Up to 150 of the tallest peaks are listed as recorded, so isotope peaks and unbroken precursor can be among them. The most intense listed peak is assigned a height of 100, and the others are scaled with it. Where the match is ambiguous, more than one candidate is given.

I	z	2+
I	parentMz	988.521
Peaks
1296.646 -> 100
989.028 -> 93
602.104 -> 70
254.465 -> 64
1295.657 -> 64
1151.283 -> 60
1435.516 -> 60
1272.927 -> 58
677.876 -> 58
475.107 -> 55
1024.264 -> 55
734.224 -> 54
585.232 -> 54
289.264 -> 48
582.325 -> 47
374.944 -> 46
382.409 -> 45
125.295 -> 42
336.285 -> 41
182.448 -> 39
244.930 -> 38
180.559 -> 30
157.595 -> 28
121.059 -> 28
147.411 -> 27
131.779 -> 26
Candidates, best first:
* VPTNGLVLYTGTIVNDDGK | low, 60%
* another sequence or form | low, 40%
Observed mass: 1975.027 Da
Assignments:
b(6): 582.325
y(12): 1295.657

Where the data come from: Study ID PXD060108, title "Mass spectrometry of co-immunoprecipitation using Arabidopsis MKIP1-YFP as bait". This one is from Arabidopsis thaliana. Experimental condition: strain: Col-0; extract: anti-YFP co-immunoprecipitate. The digesting enzyme was trypsin. Data acquired on Q Exactive. Peaks come from MaxQuant's processed lists, in which most multiply charged fragments are given as 1+.